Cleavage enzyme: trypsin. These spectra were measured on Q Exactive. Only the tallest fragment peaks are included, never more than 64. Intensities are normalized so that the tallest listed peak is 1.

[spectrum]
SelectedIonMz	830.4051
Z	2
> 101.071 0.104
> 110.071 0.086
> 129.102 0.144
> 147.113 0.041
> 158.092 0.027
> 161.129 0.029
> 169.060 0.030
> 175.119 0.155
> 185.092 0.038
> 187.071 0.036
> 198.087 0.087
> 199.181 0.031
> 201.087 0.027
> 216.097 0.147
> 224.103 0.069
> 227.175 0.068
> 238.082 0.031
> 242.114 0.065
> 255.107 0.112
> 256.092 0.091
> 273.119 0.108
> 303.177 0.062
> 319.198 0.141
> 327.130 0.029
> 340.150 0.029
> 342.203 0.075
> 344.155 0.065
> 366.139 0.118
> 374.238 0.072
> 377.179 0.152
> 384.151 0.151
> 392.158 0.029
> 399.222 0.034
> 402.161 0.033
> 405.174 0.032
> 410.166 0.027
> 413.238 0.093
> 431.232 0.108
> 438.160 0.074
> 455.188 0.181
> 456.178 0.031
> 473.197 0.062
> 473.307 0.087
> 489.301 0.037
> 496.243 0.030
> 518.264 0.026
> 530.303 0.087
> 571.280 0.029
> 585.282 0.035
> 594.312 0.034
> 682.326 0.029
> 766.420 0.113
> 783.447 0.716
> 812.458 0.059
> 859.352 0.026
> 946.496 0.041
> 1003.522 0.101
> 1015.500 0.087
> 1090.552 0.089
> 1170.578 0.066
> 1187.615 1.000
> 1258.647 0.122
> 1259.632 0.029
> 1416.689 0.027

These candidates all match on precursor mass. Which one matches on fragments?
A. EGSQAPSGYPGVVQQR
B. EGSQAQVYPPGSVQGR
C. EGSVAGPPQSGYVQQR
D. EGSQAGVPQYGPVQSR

A, i.e. EGSQAPSGYPGVVQQR.

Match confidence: 99%
Annotated peaks: y1 175.119; y2 303.177; y3 431.232; y4 530.303; y7 783.447; y8 946.496; y9 1003.522; y10 1090.552; y11 1187.615; y11++ 594.312; y12 1258.647; b2 187.071; b4 402.161; b5 473.197; y1-NH3 158.092; y7-NH3 766.420; y11-NH3 1170.578; b2-H2O 169.060; b3-H2O 256.092; b4-H2O 384.151; b5-H2O 455.188; b5-NH3 456.178; b9-H2O 859.352; internal PS 185.092; internal SQ-H2O 198.087; internal SQ 216.097; internal PSG-H2O 224.103; internal PSG 242.114; internal GSQ-H2O 255.107; internal GSQ 273.119; internal GSQA 344.155; internal PSGY 405.174; Imm-Q 101.071